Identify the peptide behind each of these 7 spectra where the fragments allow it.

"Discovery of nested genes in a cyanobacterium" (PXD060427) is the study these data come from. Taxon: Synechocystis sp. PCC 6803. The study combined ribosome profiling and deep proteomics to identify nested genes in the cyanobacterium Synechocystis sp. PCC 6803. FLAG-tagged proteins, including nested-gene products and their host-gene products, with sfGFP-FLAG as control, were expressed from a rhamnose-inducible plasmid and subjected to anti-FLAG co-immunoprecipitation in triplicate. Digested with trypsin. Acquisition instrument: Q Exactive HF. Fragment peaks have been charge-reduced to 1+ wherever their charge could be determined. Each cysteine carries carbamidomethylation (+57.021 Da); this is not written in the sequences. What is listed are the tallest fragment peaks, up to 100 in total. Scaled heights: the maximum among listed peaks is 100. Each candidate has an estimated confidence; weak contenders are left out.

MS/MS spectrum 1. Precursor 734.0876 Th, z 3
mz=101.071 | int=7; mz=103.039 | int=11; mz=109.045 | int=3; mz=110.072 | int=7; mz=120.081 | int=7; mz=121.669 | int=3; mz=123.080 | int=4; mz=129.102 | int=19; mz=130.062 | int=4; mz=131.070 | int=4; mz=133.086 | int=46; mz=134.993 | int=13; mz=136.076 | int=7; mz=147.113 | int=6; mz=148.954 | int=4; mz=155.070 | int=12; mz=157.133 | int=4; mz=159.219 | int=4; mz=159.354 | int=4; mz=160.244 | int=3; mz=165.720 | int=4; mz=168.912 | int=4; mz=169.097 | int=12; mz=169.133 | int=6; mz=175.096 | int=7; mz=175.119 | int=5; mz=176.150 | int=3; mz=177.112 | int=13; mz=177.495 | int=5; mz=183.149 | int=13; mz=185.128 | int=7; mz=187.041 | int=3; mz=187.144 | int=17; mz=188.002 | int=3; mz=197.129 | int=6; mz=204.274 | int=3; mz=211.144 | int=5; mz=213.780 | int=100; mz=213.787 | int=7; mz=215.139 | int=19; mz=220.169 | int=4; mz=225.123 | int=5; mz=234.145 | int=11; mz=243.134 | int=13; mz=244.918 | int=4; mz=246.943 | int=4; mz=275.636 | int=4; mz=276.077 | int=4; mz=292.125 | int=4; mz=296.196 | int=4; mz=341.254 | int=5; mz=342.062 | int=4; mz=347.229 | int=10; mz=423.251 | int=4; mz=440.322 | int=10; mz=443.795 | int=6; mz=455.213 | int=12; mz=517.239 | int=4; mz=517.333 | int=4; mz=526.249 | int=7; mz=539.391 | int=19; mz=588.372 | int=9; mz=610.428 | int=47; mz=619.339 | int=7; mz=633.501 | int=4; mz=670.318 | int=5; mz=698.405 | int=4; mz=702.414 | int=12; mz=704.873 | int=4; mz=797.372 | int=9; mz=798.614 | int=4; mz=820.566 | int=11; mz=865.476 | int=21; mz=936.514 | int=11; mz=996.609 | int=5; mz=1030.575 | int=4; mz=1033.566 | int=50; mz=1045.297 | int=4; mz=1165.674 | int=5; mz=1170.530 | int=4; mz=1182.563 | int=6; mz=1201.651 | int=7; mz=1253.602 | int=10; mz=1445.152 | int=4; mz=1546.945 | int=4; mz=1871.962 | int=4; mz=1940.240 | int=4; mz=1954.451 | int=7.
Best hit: KIVVVAPIEDTPAYNAGILSK via the M+2 peak
P(correct): 99%
Protein: Carboxyl-terminal-processing protease (prc, P73458); Organism: Synechocystis sp.
Identified fragments:
m/z 129.10: y1-H2O+
m/z 136.08: imm(Y)
m/z 147.11: y1+
m/z 234.15: y2+
m/z 341.25: b3+
m/z 347.23: y3+
m/z 440.32: b4+
m/z 455.21: int(PIED)
m/z 517.24: int(PAYNA)
m/z 517.33: y5+
m/z 539.39: b5+
m/z 588.37: y6+
m/z 610.43: b6+
m/z 702.41: y7+
m/z 820.57: b8+
m/z 865.48: y8+
m/z 936.51: y9+
m/z 1033.57: y10+
m/z 1165.67: b11+

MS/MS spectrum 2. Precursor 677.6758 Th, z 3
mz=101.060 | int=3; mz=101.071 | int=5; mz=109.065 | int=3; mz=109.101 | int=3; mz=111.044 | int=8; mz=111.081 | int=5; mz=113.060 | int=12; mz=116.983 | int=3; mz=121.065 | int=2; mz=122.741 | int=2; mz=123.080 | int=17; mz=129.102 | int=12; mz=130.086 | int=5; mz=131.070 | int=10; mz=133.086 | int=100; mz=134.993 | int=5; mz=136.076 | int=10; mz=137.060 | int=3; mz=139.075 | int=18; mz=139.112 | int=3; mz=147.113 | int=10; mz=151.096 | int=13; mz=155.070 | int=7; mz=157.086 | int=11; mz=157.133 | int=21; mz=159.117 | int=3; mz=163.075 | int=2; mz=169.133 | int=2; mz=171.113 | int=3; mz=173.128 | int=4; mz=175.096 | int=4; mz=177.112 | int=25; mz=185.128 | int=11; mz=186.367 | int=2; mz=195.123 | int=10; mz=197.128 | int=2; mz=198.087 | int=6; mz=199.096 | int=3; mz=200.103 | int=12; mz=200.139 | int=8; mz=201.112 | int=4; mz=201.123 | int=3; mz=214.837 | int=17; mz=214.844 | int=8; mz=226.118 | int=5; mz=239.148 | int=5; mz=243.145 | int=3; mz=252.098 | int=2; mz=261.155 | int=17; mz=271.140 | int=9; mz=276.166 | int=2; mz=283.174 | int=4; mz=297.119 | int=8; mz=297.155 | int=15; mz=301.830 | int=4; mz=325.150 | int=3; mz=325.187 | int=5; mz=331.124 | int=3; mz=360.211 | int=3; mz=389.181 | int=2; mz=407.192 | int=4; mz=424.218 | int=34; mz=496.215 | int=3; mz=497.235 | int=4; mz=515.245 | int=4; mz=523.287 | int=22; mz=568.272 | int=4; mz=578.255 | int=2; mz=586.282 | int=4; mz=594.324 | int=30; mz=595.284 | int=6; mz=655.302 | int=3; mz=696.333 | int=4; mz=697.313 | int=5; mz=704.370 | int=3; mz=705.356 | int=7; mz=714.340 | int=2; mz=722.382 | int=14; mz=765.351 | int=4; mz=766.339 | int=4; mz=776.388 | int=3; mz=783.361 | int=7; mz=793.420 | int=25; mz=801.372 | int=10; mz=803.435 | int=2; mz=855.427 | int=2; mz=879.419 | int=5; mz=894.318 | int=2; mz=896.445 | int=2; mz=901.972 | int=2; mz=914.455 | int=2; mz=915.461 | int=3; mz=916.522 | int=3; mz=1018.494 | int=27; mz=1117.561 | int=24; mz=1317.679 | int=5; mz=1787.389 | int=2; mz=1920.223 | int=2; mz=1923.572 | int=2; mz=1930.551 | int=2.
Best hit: unidentified

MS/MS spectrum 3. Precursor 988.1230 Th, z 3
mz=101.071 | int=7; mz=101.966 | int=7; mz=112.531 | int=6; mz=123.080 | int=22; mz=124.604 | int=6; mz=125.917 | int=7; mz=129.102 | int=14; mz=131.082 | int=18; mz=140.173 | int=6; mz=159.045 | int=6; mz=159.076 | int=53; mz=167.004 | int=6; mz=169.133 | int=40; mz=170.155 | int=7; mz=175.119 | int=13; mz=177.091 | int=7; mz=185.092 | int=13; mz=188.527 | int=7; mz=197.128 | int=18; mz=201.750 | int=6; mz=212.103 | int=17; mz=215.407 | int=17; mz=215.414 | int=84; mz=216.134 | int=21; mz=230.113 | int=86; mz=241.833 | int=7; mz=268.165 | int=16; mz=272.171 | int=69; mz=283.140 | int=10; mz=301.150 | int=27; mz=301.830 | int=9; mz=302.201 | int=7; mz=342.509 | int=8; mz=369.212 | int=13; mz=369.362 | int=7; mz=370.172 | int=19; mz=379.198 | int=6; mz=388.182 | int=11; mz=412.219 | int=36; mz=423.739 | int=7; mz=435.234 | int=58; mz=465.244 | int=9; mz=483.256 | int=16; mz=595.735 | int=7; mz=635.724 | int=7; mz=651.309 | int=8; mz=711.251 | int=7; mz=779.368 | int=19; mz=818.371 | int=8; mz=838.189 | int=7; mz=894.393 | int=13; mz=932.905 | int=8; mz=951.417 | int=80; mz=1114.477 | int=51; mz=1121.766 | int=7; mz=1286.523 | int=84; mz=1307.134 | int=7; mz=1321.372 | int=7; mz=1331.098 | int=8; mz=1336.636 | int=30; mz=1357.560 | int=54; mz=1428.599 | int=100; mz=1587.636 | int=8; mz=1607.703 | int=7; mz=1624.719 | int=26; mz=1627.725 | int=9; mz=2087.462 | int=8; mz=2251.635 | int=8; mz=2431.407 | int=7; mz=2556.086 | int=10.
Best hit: SAAASIEESFSKQPVAAGDYGDQTDYPR via the M+2 peak
P(correct): 99%
Protein: Slr1512 protein (slr1512, P73953); Organism: Synechocystis sp.
Identified fragments:
m/z 101.07: imm(Q)
m/z 131.08: a2+
m/z 159.08: b2+
m/z 169.13: int(PV-CO)
m/z 175.12: y1+
m/z 197.13: int(PV)
m/z 212.10: b3-H2O+
m/z 216.13: int(SK)
m/z 230.11: b3+
m/z 268.17: int(PVA)
m/z 272.17: y2+
m/z 283.14: b4-H2O+
m/z 301.15: b4+
m/z 370.17: b5-H2O+
m/z 388.18: b5+
m/z 435.23: y3+
m/z 483.26: b6-H2O+
m/z 651.31: y5+
m/z 779.37: y6+
m/z 894.39: y7+
m/z 951.42: y8+
m/z 1114.48: y9+
m/z 1286.52: y11+
m/z 1336.64: b13+
m/z 1357.56: y12+
m/z 1428.60: y13+
m/z 1607.70: y15-NH3+
m/z 1624.72: y15+

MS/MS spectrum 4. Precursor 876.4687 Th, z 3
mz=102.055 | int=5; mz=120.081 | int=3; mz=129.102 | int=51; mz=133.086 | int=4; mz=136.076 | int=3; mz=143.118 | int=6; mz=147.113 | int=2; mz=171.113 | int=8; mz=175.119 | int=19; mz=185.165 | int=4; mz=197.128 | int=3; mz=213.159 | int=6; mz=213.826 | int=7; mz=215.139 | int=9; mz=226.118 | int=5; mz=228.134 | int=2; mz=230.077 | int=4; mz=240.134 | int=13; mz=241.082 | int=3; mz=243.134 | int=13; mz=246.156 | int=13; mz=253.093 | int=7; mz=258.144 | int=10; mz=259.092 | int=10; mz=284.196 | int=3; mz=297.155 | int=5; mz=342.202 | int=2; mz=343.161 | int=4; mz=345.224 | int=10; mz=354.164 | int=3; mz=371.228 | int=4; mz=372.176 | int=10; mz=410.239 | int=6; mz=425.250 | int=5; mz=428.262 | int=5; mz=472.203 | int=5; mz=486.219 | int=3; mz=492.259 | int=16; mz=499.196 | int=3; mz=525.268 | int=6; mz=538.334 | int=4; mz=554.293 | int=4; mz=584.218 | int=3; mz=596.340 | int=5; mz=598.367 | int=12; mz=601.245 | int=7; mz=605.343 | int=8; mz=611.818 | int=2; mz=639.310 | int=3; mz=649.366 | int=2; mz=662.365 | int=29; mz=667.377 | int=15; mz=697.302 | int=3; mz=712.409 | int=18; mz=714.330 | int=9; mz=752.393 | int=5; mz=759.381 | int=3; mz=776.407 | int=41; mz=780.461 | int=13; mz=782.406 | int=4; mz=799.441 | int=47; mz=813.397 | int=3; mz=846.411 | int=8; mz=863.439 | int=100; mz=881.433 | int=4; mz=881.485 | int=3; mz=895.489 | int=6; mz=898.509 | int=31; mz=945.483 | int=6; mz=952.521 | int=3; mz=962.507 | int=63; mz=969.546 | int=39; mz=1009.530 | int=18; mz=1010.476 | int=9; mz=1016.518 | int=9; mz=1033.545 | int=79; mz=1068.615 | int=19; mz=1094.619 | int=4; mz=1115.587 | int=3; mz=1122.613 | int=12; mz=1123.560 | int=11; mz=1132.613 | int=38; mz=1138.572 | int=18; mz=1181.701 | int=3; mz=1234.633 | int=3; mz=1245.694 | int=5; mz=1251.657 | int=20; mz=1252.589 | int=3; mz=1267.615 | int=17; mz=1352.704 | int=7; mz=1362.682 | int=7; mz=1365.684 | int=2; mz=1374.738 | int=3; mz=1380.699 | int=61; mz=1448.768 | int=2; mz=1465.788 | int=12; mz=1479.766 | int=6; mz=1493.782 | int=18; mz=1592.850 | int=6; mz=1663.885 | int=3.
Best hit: IEKPQAIDNLEEIVAVSNGIM(ox)VAR via the M+2 peak
P(correct): 99%
Protein: Pyruvate kinase 1 (pyk1, Q55863); Organism: Synechocystis sp.
Identified fragments:
m/z 102.06: imm(E)
m/z 143.12: int(VA-CO)
m/z 171.11: int(VA)
m/z 175.12: y1+
m/z 185.17: int(IV-CO)
m/z 213.16: int(IV)
m/z 215.14: a2+
m/z 226.12: int(PQ)
m/z 228.13: int(NL)
m/z 230.08: int(DN)
m/z 240.13: int(EK-H2O)
m/z 241.08: int(EE-H2O)
m/z 243.13: b2+
m/z 246.16: y2+
m/z 258.14: int(EK)
m/z 259.09: int(EE)
m/z 284.20: int(IVA)
m/z 297.16: int(PQA)
m/z 342.20: int(EIV)
m/z 343.16: int(IDN)
m/z 345.22: y3+
m/z 354.16: int(LEE-H2O)
m/z 371.23: b3+
m/z 372.18: int(LEE)
m/z 410.24: int(PQAI)
m/z 425.25: int(KPQA)
m/z 428.26: y4-CH4SO+
m/z 472.20: int(DNLE)
m/z 486.22: int(NLEE)
m/z 492.26: y4+
m/z 525.27: int(PQAID)
m/z 596.34: b5+
m/z 598.37: y6-CH4SO+
m/z 605.34: y5+
m/z 639.31: int(PQAIDN)
m/z 649.37: b6-H2O+
m/z 662.37: y6+
m/z 667.38: b6+
m/z 712.41: y7-CH4SO+
m/z 752.39: y14++
m/z 759.38: y7-NH3+
m/z 776.41: y7+
m/z 780.46: b7+
m/z 799.44: y8-CH4SO+
m/z 846.41: y8-NH3+
m/z 863.44: y8+
m/z 895.49: b8+
m/z 898.51: y9-CH4SO+
m/z 945.48: y9-NH3+
m/z 962.51: y9+
m/z 969.55: y10-CH4SO+
m/z 1009.53: b9+
m/z 1016.52: y10-NH3+
m/z 1033.55: y10+
m/z 1068.62: y11-CH4SO+
m/z 1094.62: a10+
m/z 1115.59: y11-NH3+
m/z 1122.61: b10+
m/z 1132.61: y11+
m/z 1181.70: y12-CH4SO+
m/z 1234.63: b11-NH3+
m/z 1245.69: y12+
m/z 1251.66: b11+
m/z 1352.70: a12+
m/z 1362.68: b12-H2O+
m/z 1374.74: y13+
m/z 1380.70: b12+
m/z 1465.79: a13+
m/z 1493.78: b13+
m/z 1592.85: b14+
m/z 1663.89: b15+

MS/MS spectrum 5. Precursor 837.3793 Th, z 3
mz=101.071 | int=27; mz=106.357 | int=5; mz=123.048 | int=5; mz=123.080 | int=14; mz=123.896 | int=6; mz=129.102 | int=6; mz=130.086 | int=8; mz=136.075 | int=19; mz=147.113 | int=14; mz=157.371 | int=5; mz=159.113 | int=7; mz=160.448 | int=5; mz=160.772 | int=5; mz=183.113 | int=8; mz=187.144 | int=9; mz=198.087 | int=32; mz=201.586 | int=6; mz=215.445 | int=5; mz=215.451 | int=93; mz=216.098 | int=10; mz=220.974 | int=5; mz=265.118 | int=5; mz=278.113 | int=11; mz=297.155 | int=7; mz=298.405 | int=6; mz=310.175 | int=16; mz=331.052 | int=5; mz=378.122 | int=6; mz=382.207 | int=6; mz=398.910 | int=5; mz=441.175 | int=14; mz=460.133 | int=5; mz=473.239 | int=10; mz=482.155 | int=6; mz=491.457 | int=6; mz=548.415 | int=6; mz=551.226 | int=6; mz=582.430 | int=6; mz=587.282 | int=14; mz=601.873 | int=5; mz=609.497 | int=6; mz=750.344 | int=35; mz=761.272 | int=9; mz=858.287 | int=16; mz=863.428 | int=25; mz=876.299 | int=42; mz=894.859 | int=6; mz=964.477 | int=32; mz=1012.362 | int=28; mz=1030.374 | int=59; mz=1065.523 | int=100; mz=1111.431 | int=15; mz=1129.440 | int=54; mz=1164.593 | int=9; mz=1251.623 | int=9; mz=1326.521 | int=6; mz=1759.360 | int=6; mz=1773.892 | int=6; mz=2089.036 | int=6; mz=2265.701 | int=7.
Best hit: EYDSHEDPGVQSVTTIYNYYK via the M+2 peak
P(correct): 99%
Protein: Transaldolase (tal, P72797); Organism: Synechocystis sp.
Identified fragments:
m/z 101.07: imm(Q)
m/z 129.10: y1-H2O+
m/z 130.09: y1-NH3+
m/z 136.08: imm(Y)
m/z 147.11: y1+
m/z 198.09: int(QS-H2O)
m/z 216.10: int(QS)
m/z 265.12: a2+
m/z 278.11: int(YN)
m/z 310.18: y2+
m/z 382.21: int(PGVQ)
m/z 441.18: int(YNY)
m/z 473.24: y3+
m/z 587.28: y4+
m/z 750.34: y5+
m/z 761.27: b6+
m/z 858.29: b7-H2O+
m/z 863.43: y6+
m/z 876.30: b7+
m/z 964.48: y7+
m/z 1012.36: b9-H2O+
m/z 1030.37: b9+
m/z 1065.52: y8+
m/z 1111.43: b10-H2O+
m/z 1129.44: b10+
m/z 1164.59: y9+
m/z 1251.62: y10+
m/z 1326.52: b12-H2O+

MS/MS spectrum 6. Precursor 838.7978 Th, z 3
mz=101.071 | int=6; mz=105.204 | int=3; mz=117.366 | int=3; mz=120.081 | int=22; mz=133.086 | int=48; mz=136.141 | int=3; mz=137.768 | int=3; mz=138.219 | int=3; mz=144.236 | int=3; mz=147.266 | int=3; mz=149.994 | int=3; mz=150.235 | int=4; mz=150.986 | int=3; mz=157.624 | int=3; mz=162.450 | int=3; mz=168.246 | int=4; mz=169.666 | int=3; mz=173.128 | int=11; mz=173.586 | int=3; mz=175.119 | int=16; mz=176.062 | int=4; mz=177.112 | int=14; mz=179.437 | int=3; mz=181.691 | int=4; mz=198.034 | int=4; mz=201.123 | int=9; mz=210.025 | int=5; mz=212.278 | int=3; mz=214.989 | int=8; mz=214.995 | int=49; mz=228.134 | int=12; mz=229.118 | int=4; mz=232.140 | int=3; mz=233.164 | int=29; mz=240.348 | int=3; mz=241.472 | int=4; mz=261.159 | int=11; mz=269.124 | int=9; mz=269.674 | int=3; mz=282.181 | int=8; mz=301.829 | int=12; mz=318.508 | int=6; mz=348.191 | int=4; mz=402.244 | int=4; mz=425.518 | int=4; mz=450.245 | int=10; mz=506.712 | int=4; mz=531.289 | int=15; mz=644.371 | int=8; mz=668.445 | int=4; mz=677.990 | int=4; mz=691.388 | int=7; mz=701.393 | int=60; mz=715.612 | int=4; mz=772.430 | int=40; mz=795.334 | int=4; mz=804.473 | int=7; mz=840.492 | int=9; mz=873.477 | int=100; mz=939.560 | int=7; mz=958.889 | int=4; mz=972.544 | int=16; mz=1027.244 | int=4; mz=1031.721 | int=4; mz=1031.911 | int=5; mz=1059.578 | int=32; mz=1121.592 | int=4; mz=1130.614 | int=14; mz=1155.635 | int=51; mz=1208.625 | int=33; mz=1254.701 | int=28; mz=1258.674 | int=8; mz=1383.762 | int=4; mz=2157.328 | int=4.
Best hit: VTVIVRGDVSEVQASVTAGIENIR via the M+2 peak
P(correct): 99%
Protein: Carboxysome shell protein CcmK1 (ccmK1, P72760); Organism: Synechocystis sp.
Identified fragments:
m/z 101.07: imm(Q)
m/z 173.13: a2+
m/z 175.12: y1+
m/z 201.12: b2+
m/z 228.13: int(VQ)
m/z 229.12: int(EV)
m/z 282.18: b3-H2O+
m/z 402.24: y3+
m/z 531.29: y4+
m/z 644.37: y5+
m/z 668.45: b6+
m/z 701.39: y6+
m/z 772.43: y7+
m/z 840.49: b8+
m/z 873.48: y8+
m/z 939.56: b9+
m/z 972.54: y9+
m/z 1059.58: y10+
m/z 1130.61: y11+
m/z 1155.64: b11+
m/z 1254.70: b12+
m/z 1258.67: y12+

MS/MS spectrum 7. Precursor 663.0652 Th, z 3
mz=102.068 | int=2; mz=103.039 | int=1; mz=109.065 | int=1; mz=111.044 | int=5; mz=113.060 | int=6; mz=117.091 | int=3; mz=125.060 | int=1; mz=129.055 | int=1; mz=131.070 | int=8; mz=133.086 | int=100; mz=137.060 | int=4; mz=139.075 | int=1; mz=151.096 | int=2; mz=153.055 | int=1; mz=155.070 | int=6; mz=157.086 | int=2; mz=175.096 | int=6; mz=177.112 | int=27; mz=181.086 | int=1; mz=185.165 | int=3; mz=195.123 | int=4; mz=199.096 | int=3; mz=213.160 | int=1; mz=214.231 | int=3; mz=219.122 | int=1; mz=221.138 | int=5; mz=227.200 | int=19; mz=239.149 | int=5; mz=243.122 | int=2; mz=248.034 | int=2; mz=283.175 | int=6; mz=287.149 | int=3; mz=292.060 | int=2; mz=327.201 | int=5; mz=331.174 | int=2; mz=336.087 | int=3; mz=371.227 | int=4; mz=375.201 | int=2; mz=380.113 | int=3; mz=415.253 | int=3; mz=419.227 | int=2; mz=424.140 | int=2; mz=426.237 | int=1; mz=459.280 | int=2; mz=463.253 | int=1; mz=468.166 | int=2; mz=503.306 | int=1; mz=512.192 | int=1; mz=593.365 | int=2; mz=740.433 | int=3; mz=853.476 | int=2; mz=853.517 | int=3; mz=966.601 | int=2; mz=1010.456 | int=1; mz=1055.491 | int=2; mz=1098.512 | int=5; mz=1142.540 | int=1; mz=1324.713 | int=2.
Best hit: VITNPTLNPAIIFGYLLK
P(correct): 80%
Identified fragments:
m/z 185.17: a2+
m/z 213.16: b2+
m/z 593.37: y5+
m/z 740.43: y6+
m/z 853.48: b8+
m/z 853.52: y7+
m/z 966.60: y8+